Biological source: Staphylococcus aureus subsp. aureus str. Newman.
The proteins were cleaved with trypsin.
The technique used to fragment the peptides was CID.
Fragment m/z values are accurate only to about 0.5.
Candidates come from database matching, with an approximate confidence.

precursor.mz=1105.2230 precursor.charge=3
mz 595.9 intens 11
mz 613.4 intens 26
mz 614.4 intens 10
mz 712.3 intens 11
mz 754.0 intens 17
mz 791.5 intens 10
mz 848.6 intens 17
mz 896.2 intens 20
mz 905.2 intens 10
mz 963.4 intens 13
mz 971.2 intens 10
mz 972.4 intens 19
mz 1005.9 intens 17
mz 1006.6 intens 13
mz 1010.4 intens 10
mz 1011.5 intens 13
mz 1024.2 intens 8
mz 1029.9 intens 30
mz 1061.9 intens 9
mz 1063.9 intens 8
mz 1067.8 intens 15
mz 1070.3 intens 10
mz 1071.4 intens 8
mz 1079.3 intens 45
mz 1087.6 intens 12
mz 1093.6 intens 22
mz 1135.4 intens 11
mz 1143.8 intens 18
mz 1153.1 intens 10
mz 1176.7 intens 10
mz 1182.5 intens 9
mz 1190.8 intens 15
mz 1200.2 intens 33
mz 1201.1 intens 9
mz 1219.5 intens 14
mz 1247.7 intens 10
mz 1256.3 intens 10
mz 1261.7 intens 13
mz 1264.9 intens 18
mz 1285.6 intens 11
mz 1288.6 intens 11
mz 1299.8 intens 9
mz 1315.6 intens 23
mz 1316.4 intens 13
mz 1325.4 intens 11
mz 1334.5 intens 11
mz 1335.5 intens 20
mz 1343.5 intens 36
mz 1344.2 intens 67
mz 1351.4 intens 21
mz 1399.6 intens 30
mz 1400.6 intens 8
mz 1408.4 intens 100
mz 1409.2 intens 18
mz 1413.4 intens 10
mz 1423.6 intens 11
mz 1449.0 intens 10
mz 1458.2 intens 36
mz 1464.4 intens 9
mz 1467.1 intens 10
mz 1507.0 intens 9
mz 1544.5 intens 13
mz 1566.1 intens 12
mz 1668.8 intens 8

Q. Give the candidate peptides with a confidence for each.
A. LNATVEGTELEHQSLADMIANLDK(+8.01)VPEAMR(+10.01)
Probability: 99%

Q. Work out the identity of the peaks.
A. [(1408.4, "y25++"), (1079.3, "y19++"), (1343.5, "y24++"), (1200.2, "y21++"), (1029.9, "y28+++"), (613.4, "y5"), (1315.6, "y23++"), (1351.4, "b25++"), (896.2, "b17-H2O++ or y24+++"), (972.4, "y26+++"), (1264.9, "y22++"), (1143.8, "y20++"), (848.6, "y7"), (1067.8, "y29+++"), (1190.8, "y10"), (1261.7, "y11"), (963.4, "y8"), (1011.5, "b10-NH3"), (712.3, "y6"), (595.9, "y10++"), (614.4, "y5 13C"), (1010.4, "y18++ or b10-H2O"), (905.2, "b17++"), (1464.4, "b27++")]

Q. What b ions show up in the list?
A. b17, b25 and b27.

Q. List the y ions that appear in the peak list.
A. y5, y6, y7, y8, y10, y11, y19, y20, y21, y22, y23, y24, y25, y26, y28 and y29.

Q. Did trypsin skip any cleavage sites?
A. The peptide contains none.